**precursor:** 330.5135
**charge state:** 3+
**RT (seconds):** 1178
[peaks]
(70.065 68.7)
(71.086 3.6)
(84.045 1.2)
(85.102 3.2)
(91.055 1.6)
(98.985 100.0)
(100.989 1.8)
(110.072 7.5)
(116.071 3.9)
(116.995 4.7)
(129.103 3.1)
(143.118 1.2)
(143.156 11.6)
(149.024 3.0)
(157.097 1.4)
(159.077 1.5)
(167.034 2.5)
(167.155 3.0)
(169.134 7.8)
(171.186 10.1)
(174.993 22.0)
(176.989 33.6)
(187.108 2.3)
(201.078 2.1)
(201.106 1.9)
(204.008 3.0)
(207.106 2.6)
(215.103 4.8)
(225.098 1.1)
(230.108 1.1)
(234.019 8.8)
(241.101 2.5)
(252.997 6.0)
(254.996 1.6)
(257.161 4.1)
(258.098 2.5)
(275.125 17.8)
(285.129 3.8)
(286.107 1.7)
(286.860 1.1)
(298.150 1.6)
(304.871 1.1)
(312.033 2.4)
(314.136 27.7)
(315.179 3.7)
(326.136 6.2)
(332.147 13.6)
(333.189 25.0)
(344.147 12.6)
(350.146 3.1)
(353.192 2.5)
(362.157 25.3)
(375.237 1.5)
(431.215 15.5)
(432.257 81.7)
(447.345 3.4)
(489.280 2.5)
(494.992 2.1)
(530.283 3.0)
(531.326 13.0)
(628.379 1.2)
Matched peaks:
imm(P) 70.065
imm(H) 110.072
b4++ 230.108
y2-NH3 257.161
b2 275.125
internal-GTR 315.179
b3-H2O 344.147
b3 362.157
y3 375.237
y4 432.257
y5 531.326
y6 628.379
Suggested sequence: HHSPVGTRV
Conf.: high, 99%
Modified residues: none; Calculated mass: 988.5203 Da; Explained intensity: 39%; Bonds covered: 5 of 8; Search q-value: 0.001; Stretches of unproven order: T7-V9

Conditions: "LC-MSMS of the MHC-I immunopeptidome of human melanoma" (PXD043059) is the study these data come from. The sample analysed here came from Homo sapiens. Conditions of this sample: extract: MHC class I immunoprecipitated peptides. The experiment did not involve protease digestion of the sample. Instrument: orbitrap.